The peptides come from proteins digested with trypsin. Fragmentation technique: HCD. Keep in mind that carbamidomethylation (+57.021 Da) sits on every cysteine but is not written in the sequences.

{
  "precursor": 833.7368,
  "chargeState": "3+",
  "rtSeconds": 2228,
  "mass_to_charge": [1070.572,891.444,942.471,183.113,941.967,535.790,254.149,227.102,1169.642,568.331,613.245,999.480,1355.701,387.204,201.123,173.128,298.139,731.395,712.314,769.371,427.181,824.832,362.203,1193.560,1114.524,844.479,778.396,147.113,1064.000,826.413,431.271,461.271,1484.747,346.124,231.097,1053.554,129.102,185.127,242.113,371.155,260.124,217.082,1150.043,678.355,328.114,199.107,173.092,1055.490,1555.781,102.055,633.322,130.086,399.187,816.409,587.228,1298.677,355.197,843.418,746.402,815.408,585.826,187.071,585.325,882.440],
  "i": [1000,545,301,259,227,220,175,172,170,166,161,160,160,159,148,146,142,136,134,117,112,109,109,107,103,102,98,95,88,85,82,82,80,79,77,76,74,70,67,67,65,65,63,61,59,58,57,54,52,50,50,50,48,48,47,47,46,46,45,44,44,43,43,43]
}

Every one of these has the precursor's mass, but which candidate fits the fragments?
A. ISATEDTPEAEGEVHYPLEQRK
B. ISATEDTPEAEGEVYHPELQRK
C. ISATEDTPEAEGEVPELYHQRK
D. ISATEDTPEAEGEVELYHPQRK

Chosen: C (ISATEDTPEAEGEVPELYHQRK). Matched ions (b and y): 20 for A, 20 for B, 23 for C and 20 for D.

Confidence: 0.99
Peak annotations:
mz,ion
102.055,imm. E
129.102,y1-H2O
130.086,y1-NH3
147.113,y1
173.092,int. AT
173.128,a2
183.113,b2-H2O
187.071,int. EG
199.107,int. TP
201.123,b2
217.082,int. DT
227.102,int. PE
231.097,int. TE
242.113,int. SAT-H2O
254.149,b3-H2O
260.124,int. SAT
298.139,int. PEA
328.114,int. TED-H2O
346.124,int. TED
355.197,b4-H2O
399.187,int. TPEA
427.181,int. PEAE
431.271,y3
535.790,y8 2+
568.331,y4
585.325,y9 2+
585.826,y9 2+ 13C
613.245,int. PEAEGE
678.355,y11 2+
731.395,y5
778.396,y13 2+
844.479,y6
882.440,y15-H2O 2+
891.444,y15 2+
941.967,y16 2+
942.471,y16 2+ 13C
999.480,y17 2+
1053.554,y8-NH3
1055.490,y18-NH3 2+
1064.000,y18 2+
1070.572,y8
1114.524,y19 2+
1150.043,y20 2+
1169.642,y9
1193.560,y21 2+
1298.677,y10
1355.701,y11
1484.747,y12
1555.781,y13